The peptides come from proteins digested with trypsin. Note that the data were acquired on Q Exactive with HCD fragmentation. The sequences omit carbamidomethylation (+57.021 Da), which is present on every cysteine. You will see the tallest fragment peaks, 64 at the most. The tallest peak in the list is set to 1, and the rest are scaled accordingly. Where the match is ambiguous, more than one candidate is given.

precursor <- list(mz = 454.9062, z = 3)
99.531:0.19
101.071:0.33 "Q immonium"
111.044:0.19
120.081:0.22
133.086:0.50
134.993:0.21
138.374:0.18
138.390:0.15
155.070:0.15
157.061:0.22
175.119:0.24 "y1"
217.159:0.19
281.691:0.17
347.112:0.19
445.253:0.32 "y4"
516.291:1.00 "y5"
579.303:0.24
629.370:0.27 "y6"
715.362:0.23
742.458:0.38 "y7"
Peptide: DSSLAM(ox)LLAAQAR - fairly confident
Modified residues: oxidation on M6 | Share of listed intensity explained: 46% | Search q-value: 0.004 | Measured neutral mass: 1361.697 Da